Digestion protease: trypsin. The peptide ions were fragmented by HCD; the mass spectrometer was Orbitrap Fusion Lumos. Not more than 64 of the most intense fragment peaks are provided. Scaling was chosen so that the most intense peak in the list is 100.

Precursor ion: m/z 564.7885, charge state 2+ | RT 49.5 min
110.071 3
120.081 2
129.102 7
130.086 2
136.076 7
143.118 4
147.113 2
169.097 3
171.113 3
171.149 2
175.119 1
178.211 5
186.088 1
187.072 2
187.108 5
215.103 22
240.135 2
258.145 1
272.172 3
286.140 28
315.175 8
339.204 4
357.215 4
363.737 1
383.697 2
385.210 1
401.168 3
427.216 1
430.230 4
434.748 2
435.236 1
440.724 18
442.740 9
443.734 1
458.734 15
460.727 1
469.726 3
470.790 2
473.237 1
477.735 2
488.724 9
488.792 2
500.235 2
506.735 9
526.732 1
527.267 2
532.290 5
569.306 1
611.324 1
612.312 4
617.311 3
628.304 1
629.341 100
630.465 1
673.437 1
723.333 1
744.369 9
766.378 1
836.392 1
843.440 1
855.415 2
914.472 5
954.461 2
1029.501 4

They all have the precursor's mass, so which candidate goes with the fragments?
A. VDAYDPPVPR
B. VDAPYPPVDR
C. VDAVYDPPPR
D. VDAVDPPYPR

Answer: D
Matched b and y ions: 8 for A, 7 for B, 10 for C and 15 for D.

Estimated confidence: confident
Explained peaks: 136.076 (imm Y), 143.118 (int(AV-28)), 171.113 (int(AV)), 175.119 (y1), 187.072 (int(DA)), 187.108 (a2), 215.103 (b2), 258.145 (a3), 272.172 (y2), 286.140 (b3), 315.175 (y5^2), 357.215 (a4), 385.210 (b4), 401.168 (int(DAVD)), 435.236 (y3), 500.235 (b5), 532.290 (y4), 612.312 (y5-17), 629.341 (y5), 744.369 (y6), 843.440 (y7), 914.472 (y8), 954.461 (b9), 1029.501 (y9)